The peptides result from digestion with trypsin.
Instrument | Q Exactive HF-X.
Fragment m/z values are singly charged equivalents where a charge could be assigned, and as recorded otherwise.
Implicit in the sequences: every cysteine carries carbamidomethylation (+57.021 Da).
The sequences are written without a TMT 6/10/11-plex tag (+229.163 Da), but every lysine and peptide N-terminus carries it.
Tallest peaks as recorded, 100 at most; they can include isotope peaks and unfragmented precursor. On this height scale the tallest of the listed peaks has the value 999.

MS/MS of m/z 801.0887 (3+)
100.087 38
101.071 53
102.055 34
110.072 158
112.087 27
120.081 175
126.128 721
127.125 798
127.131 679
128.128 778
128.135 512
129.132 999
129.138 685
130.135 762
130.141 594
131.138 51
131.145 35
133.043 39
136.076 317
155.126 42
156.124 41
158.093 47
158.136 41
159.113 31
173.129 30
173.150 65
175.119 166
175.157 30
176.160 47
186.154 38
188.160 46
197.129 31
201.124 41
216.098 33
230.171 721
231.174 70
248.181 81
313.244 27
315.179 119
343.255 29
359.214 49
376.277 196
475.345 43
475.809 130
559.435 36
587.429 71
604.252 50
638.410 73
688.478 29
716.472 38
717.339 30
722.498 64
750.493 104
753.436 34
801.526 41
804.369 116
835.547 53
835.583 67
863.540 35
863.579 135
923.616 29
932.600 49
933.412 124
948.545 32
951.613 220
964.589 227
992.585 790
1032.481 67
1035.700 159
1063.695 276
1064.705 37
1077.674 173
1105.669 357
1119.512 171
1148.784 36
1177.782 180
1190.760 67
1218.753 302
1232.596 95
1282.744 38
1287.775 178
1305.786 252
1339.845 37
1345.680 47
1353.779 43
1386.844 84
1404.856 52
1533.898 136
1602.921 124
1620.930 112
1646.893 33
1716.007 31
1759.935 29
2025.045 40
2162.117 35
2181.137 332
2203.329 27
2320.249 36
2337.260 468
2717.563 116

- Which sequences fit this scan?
  EKFEILSVESLCEGM[+15.9949]R (99%)

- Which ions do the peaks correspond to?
  175.12,y1 +R
359.21,b1 +E
716.47,b2 +K
863.54,b3 +F
992.59,b4 +E
1105.67,b5 +I
1218.75,b6 +L
1305.79,b7 +S
1404.86,b8 +V
1533.90,b9 +E
1620.93,b10 +S
158.09,y1-NH3
315.18,y3-CH4SO
604.25,y5-CH4SO
717.34,y6-CH4SO
804.37,y7-CH4SO
933.41,y8-CH4SO
1032.48,y9-CH4SO
1119.51,y10-CH4SO
1232.60,y11-CH4SO
1345.68,y12-CH4SO
2025.05,y15-H2O
1287.78,b7-H2O
1386.84,b8-H2O
1602.92,b10-H2O
1716.01,b11-H2O
688.48,a2
835.55,a3
964.59,a4
1077.67,a5
1190.76,a6
102.06,immonium E
112.09,immonium R-NH3
120.08,immonium F
133.04,immonium C(cam)
230.17,cleaved tag
126.13,reporter
127.13,reporter
127.13,reporter
128.13,reporter
128.14,reporter
129.13,reporter
129.14,reporter
130.14,reporter
130.14,reporter
131.14,reporter
131.15,reporter
231.17,cleaved tag iso1

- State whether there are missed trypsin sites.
  1 found, after K2.